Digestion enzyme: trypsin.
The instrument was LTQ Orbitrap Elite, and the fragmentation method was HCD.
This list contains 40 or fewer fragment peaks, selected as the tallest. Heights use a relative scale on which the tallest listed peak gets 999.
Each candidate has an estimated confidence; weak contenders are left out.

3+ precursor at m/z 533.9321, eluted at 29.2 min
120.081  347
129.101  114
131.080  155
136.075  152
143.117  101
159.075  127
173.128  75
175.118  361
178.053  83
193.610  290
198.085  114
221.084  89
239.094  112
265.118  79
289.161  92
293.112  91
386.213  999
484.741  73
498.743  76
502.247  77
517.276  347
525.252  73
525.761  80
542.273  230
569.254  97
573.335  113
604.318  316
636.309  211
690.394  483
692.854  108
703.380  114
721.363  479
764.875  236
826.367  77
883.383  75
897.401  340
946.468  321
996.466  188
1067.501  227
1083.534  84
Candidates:
- ASGLSTHGGEVAFPGGR	high, 99%
Modifications: none | Chemical formula: C68H106N22O23 | Error: -3.5 ppm | Explained intensity: 70% | Bond coverage: 12 of 16 | Measured neutral mass: 1598.774 Da
Peak labels: 175.12 (y1), 289.16 (y3), 386.21 (y4), 193.61 (y4++), 604.32 (y6), 703.38 (y7), 946.47 (y10), 1083.53 (y11), 542.27 (y11++), 636.31 (y13++), 692.85 (y14++), 721.36 (y15++), 764.88 (y16++), 159.08 (b2), 897.40 (b10), 996.47 (b11), 498.74 (b11++), 1067.50 (b12), 198.09 (b3-H2O), 525.25 (b12-H2O++), 131.08 (a2), 120.08 (imm. F)